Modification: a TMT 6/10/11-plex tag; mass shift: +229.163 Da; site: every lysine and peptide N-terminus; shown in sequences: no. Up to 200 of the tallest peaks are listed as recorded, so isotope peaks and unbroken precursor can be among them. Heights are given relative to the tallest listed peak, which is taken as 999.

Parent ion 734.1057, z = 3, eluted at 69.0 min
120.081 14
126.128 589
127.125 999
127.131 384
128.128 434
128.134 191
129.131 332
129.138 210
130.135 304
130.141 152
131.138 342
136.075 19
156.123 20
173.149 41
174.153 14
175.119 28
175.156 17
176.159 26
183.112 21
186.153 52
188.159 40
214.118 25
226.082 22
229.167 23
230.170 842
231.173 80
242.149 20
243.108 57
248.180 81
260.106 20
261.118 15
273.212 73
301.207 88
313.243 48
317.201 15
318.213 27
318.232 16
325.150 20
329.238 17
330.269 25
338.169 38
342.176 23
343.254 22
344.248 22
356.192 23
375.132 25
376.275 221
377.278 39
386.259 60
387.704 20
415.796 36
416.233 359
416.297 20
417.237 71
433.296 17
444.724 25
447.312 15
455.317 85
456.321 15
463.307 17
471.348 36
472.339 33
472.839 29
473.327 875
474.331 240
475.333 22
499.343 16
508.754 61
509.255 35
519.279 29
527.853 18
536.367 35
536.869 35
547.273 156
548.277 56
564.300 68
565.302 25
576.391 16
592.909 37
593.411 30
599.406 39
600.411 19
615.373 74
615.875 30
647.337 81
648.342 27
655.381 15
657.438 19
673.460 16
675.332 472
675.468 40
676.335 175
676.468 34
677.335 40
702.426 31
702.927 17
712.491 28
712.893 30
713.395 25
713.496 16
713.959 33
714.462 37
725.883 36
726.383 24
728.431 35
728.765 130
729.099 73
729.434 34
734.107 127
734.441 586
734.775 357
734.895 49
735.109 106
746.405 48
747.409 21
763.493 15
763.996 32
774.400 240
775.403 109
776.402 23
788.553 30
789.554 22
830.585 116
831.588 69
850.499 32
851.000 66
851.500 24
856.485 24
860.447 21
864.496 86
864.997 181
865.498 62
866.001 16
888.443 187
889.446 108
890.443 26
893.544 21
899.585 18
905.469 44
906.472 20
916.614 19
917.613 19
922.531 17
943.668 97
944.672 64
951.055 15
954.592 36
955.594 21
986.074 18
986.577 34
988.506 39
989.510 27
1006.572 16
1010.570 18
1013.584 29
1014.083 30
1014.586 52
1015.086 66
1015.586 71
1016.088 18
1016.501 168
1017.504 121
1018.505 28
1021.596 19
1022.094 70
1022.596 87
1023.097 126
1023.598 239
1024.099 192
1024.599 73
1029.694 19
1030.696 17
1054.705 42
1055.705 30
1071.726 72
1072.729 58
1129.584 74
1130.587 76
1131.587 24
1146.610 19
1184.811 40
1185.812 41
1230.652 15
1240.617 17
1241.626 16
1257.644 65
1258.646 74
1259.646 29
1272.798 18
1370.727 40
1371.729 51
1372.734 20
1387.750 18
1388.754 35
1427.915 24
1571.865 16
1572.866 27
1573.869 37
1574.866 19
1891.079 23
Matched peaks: reporter ion (127.125); y2 (473.327); intact tag (230.170); reporter ion (126.128); b4 (675.332); reporter ion (128.128); reporter ion (127.131); b2 (416.233); reporter ion (131.138); reporter ion (129.131); reporter ion (130.135); y2 13C (474.331); b5 (774.400); y1 (376.275); reporter ion (129.138); reporter ion (128.134); b6 (888.443); b4 13C (676.335); b7 (1016.501); b3 (547.273); reporter ion (130.141); precursor(3+) (734.107); b7 13C (1017.504); y3 (830.585); b5 13C (775.403); b6 13C (889.446); y4 (943.668); b1 (301.207); b11(2+) (864.496); y2-18 (455.317); a4 (647.337); intact tag 13C (231.173); b8 13C (1130.587); b9 13C (1258.646); b8 (1129.584); a1 (273.212); y5 (1071.726); b2 13C (417.237); y3 13C (831.588); b9 (1257.644); y4 13C (944.672); y5 13C (1072.729); int NQ (243.108); b3 13C (548.277); b10 13C (1371.729); a5 (746.405); y5-17 (1054.705); y6 13C (1185.812); b4 13C2 (677.335); y6 (1184.811); b10 (1370.727); y1 13C (377.278); a7 (988.506); int QLK (599.406); y6(2+) (592.909); y8(2+) 13C (714.462); int LK (471.348); y3(2+) (415.796); y5(2+) (536.367); y5(2+) 13C (536.869); precursor-17(3+) (728.431); y8(2+) (713.959); y4(2+) (472.339); y6(2+) 13C (593.411); y5-17 13C (1055.705); a3 (519.279); y4(2+) 13C (472.839); b9 13C2 (1259.646); b7 13C2 (1018.505); int LQLK (712.491); a4 13C (648.342); a7 13C (989.510); b6 13C2 (890.443); int VN (214.118); int DMQ (375.132); b8 13C2 (1131.587); int QVN (342.176); int NQL (356.192); b5 13C2 (776.402); y2 13C2 (475.333); a6 (860.447); a5 13C (747.409); b10 13C2 (1372.734); int MQ (260.106); int QL (242.149); y3(2+) 13C (416.297); int QLK 13C (600.411); y5-17(2+) (527.853); b9-17 (1240.617); b9-17 13C (1241.626); int LQLK 13C (713.496); y9(2+) (763.493); y2-18 13C (456.321)
Putative IDs:
1) ADMQVNQLQLKPK - 99%
Modified residues: only the fixed ones; Bond coverage: 12 of 12; Organism: Drosophila melanogaster; Neutral mass: 2199.295 Da; Residues whose order the peaks leave open: none

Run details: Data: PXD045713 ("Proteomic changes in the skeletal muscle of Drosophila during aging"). Organism: Drosophila melanogaster. Experimental condition: run type: fraction series; strain: w1118; material: thorax (skeletal muscle), male; mixed conditions: age 1 week and 8 weeks; fraction: 1. Peptides were produced with trypsin as the protease. Fragmentation: HCD; instrument: Orbitrap Fusion.